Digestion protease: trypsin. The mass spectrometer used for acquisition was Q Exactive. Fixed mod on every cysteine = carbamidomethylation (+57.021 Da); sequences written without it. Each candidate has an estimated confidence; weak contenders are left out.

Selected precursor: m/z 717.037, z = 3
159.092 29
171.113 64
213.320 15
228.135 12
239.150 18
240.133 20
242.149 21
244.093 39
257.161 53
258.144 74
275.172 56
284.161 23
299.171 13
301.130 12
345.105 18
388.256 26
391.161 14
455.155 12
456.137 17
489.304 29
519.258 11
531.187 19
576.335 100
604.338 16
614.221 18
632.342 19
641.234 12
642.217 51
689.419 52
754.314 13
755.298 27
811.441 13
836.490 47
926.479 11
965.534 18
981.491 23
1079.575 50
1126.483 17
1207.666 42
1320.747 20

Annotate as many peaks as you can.
m/z 159.09: Imm-W
m/z 171.11: b2
m/z 228.14: internal-VQ
m/z 242.15: internal-IQ
m/z 244.09: internal-QD
m/z 257.16: y2-H2O
m/z 258.14: y2-NH3
m/z 275.17: y2
m/z 299.17: b3
m/z 301.13: internal-NW
m/z 345.11: internal-DDN
m/z 388.26: y3
m/z 391.16: internal-NEF
m/z 489.30: y4
m/z 519.26: internal-KNEF
m/z 531.19: internal-DDNW
m/z 576.34: y5
m/z 604.34: y10++
m/z 689.42: y6
m/z 836.49: y7
m/z 965.53: y8
m/z 981.49: y16-NH3++
m/z 1079.58: y9
m/z 1207.67: y10
m/z 1320.75: y11

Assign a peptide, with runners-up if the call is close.
AVQDDNWLKNEFISTIQK
Posterior probability: 0.99
Other possibilities: none

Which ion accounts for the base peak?
The ion observed at m/z 576.335 is y5. It represents the last 5 residues (STIQK), charge 1+.

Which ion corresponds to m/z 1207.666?
The peak at m/z 1207.666 comes from y10, that is, the last 10 residues (KNEFISTIQK), charge 1+.